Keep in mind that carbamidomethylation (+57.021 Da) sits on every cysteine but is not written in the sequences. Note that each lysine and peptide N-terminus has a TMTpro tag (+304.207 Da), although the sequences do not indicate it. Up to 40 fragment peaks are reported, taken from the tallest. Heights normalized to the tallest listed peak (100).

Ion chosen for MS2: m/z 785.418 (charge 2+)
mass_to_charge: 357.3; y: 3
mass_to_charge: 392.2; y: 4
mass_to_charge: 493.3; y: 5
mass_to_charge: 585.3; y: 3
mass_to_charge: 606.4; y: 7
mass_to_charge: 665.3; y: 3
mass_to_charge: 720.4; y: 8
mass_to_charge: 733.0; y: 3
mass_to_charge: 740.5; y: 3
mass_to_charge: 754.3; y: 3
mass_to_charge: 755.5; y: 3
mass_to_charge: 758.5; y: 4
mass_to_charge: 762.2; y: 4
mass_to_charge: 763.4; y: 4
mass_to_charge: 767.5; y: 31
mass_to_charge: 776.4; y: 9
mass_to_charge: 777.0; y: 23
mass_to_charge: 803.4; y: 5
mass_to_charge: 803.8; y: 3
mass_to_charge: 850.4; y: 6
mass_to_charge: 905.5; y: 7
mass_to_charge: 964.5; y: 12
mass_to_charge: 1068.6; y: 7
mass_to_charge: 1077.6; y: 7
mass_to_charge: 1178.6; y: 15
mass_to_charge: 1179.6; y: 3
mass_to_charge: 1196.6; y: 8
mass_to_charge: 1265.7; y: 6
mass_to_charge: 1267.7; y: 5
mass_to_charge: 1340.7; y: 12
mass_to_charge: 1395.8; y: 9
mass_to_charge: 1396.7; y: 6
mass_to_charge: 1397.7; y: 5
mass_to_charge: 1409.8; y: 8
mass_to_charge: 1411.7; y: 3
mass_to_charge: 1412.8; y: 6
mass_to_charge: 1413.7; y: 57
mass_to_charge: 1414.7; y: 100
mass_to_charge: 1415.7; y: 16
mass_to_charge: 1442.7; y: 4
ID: STINANYQAQR - high
Formula: C60[13C]7H109N19[15N]2O22
Theoretical neutral mass: 1568.8232 Da
Backbone bonds with an ion: 9 of 10
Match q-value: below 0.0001
Protein's organism: Streptomyces formicae
Measured neutral mass: 1568.821 Da
Residues whose order the peaks leave open: A5-N6
Matched peaks: 357.3 y3-NH3 | 392.2 b1 | 493.3 b2 | 606.4 b3 | 665.3 y5 | 720.4 b4 | 776.4 prec-H2O 2+ | 850.4 y7 | 905.5 b6 | 964.5 y8 | 1068.6 b7 | 1077.6 y9 | 1178.6 y10 | 1196.6 b8 | 1267.7 b9 | 1395.8 b10 | 1396.7 b10 isotope

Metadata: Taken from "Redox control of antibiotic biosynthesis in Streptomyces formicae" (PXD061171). The sample was prepared from Streptomyces formicae. The sample: material: whole-cell biomass; medium: SFM agar; time: 5 days growth. The digesting enzyme was trypsin. Acquisition details: instrument Orbitrap Eclipse, fragmentation CID. Fragment tolerance: 0.5 m/z.